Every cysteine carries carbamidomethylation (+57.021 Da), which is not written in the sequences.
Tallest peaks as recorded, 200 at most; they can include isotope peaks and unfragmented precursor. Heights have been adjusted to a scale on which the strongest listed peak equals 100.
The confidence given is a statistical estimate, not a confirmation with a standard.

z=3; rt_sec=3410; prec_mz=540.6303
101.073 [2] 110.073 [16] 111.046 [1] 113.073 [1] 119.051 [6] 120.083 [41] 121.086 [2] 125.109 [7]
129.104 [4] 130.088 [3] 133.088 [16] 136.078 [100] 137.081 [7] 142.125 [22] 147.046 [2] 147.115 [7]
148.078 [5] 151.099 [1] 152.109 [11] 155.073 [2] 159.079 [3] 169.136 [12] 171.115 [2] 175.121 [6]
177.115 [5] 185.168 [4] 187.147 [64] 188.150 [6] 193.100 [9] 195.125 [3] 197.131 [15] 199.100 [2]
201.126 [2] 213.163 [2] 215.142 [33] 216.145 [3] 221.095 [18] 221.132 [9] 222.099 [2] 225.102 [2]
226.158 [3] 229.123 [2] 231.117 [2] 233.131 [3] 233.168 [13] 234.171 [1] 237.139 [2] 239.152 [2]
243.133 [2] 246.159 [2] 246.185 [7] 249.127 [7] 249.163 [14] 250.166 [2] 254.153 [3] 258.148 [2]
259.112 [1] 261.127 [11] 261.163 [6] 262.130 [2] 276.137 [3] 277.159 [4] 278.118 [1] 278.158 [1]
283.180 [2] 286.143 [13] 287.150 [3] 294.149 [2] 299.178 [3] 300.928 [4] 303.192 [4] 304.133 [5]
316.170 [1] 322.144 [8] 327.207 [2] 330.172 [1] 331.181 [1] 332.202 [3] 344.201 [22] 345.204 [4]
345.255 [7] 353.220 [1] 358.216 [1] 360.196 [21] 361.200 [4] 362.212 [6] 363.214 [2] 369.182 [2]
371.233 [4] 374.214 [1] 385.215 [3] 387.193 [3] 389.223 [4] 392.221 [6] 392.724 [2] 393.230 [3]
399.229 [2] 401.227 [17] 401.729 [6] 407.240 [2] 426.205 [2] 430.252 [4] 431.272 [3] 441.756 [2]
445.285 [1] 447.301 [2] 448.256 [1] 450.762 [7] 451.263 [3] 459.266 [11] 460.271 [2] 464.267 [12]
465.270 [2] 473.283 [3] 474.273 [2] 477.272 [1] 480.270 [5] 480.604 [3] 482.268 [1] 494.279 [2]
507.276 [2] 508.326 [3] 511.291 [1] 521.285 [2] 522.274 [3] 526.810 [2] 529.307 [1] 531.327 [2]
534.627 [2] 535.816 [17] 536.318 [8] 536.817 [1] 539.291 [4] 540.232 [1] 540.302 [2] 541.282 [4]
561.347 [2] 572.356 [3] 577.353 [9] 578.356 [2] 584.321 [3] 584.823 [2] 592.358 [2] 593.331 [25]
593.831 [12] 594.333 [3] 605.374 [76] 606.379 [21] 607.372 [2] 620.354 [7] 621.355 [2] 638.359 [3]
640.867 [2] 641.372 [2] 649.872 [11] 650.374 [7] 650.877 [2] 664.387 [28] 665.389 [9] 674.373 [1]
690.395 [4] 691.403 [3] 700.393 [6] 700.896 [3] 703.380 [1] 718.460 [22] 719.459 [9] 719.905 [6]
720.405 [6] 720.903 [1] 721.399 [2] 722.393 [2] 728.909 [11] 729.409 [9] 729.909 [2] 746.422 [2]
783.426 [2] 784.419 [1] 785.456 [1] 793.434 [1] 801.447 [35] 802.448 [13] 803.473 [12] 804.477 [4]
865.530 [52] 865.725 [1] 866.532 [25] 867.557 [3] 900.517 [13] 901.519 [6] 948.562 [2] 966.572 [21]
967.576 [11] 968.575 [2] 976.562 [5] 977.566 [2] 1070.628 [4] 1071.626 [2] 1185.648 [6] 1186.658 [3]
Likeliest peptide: YGTIDGLVHSIAFAR [99%]
Chemical formula: C74H114N20O21
Monoisotopic mass: 1618.8467 Da
Share of listed intensity explained: 41%
Bond coverage: 13 of 14
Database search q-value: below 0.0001
Identified fragments: 136.078 imm Y | 120.083 imm F | 801.447 y7 | 664.387 y6 | 593.331 y11²⁺ | 221.095 b2 | 401.227 y7²⁺ | 535.816 y10²⁺ | 110.073 imm H | 900.517 y8 | 802.448 y7 isotope | 286.143 int(IDG) | 593.831 y11²⁺ isotope | 464.267 y4 | 728.909 y14²⁺ | 649.872 y12²⁺ | 665.389 y6 isotope | 193.100 a2 | 729.409 y14²⁺ isotope | 577.353 y5 | 322.144 b3 | 536.318 y10²⁺ isotope | 137.081 imm Y isotope | 450.762 y8²⁺ | 650.374 y12²⁺ isotope | 719.905 y14-H2O²⁺ | 1185.648 y11 | 401.729 y7²⁺ isotope | 720.405 y14-H2O²⁺ isotope | 700.393 y13²⁺ | 392.221 y7-H2O²⁺ | 175.121 y1 | 901.519 y8 isotope | 304.133 b3-H2O | 1070.628 y10 | 393.230 y3 | 700.896 y13²⁺ isotope | 584.321 y11-H2O²⁺ | 1186.658 y11 isotope | 594.333 y11²⁺ 2nd isotope | 451.263 y8²⁺ isotope | 332.202 int(IAF) | 385.215 int(DGLV) | 287.150 int(IDG) isotope | 387.193 int(GTID) | 584.823 y11-H2O²⁺ isotope | 729.909 y14²⁺ 2nd isotope | 392.724 y7-H2O²⁺ isotope | 526.810 y10-H2O²⁺ | 465.270 y4 isotope | 441.756 y8-H2O²⁺ | 246.159 y2 | 721.399 y14-H2O²⁺ 3rd isotope | 121.086 imm F isotope | 222.099 b2 isotope | 640.867 y12-H2O²⁺ | 578.356 y5 isotope | 641.372 y12-H2O²⁺ isotope | 534.627 prec-H2O³⁺ | 1071.626 y10 isotope | 399.229 int(IDGL) | 294.149 a3 | 650.877 y12²⁺ 2nd isotope | 536.817 y10²⁺ 2nd isotope | 784.419 y7-NH3 | 330.172 int(TID) | 720.903 y14-H2O²⁺ 2nd isotope
Looks chimeric with: LTFLPYVVK/2 at m/z 540.34, with 147.115 y1 | 215.142 b2 | 246.185 y2 | 345.255 y3 | 362.212 b3 | 572.356 b5 | 605.374 y5 | 718.460 y6 | 865.530 y7

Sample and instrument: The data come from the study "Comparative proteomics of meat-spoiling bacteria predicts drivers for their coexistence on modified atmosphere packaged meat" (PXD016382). Conditions of this sample: material: bacterial cells; medium: meat simulation medium; time: exponential growth phase. Protease: trypsin. Fragmentation: HCD; instrument: Q Exactive HF-X.